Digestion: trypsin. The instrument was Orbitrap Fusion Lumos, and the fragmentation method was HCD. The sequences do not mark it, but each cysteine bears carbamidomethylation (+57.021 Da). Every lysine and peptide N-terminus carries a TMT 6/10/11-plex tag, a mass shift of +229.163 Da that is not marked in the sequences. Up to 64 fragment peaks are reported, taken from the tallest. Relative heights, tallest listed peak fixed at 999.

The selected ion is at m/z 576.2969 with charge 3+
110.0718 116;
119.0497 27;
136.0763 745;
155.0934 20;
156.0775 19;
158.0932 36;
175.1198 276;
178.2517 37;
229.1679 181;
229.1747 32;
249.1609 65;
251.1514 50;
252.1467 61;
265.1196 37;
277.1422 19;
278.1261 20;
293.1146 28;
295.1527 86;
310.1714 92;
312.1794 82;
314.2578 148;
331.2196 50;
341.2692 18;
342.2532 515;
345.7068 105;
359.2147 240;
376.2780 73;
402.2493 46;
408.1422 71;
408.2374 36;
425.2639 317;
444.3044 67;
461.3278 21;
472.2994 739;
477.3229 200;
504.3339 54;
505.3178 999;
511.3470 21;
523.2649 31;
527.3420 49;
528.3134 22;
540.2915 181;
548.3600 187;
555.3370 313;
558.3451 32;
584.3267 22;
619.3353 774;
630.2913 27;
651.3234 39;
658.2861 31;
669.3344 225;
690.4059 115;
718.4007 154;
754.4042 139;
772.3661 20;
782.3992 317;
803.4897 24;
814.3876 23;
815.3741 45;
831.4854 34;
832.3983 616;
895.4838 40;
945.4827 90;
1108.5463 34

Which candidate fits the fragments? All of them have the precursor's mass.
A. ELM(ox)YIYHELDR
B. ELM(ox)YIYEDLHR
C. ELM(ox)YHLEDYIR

Option B, ELM(ox)YIYEDLHR. How many b and y ions match? 10 for A, 13 for B and 7 for C.

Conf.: very strong
Fragment matches: y1 (175.12) | y2 (312.18) | y3 (425.26) | y4 (540.29) | y5 (669.33) | y6 (832.40) | y7 (945.48) | y8 (1108.55) | b1 (359.21) | b2 (472.30) | b3 (619.34) | b4 (782.40) | b5 (895.48) | y1-NH3 (158.09) | y2-NH3 (295.15) | y3-NH3 (408.24) | y4-NH3 (523.26) | y5-H2O (651.32) | y6-H2O (814.39) | y6-NH3 (815.37) | b3-CH4SO (555.34) | b4-CH4SO (718.40) | b5-CH4SO (831.49) | a1 (331.22) | a2 (444.30) | a4 (754.40) | int(LH) (251.15) | int(YE-CO) (265.12) | int(YE) (293.11) | int(YED) (408.14) | Imm-H (110.07) | Imm-Y (136.08)